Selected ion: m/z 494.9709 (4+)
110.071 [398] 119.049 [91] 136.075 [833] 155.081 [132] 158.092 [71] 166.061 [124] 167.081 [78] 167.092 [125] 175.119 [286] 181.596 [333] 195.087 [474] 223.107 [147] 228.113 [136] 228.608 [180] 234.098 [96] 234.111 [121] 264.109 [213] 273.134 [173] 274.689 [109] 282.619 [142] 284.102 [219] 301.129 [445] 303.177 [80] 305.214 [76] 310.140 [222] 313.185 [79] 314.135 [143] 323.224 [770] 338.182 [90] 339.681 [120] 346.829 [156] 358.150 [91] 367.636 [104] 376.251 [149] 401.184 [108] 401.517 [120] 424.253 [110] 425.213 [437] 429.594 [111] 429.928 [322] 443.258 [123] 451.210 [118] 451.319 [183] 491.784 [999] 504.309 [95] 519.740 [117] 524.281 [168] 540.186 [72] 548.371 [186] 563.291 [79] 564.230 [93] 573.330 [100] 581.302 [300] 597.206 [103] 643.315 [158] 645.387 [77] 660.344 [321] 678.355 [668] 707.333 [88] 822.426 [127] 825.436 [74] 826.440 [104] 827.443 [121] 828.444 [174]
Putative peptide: [TMTpro]-Y[Phospho]HGHSMSDPGVSYR
Posterior probability: 40%
Next best: [TMTpro]-YHGHS[Phospho]MSDPGVSYR - 25%; [TMTpro]-YHGHSMS[Phospho]DPGVSYR - 25%
These differ only in where the modification sits.
Source protein: Pyruvate dehydrogenase E1 component subunit alpha, somatic form, mitochondrial (Pdha1, P35486)
Position in protein: 289-302
Organism: Mus musculus
Ions assigned (top candidate): [(175.119, "y1"), (338.182, "y2"), (425.213, "y3"), (524.281, "y4"), (581.302, "y5"), (678.355, "y6"), (339.681, "y6++"), (158.092, "y1-NH3"), (563.291, "y5-H2O"), (660.344, "y6-H2O"), (110.071, "imm. H"), (136.075, "imm. Y"), (305.214, "intact tag")]

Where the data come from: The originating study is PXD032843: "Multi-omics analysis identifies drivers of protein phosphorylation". The sample under study is from Mus musculus. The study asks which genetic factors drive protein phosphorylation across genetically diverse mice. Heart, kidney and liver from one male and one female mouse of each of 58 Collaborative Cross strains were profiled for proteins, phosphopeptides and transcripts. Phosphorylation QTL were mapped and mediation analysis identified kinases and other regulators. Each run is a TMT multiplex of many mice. Recorded for this sample: strain: Collaborative Cross strains (mixed in multiplex); material: heart; treatment: fasted 6 hours; extract: Fe-NTA phosphopeptide enrichment; multiplexed samples: male and female mice of 58 Collaborative Cross strains plus pooled reference. Protease for the digest: trypsin. The fragments were produced by HCD.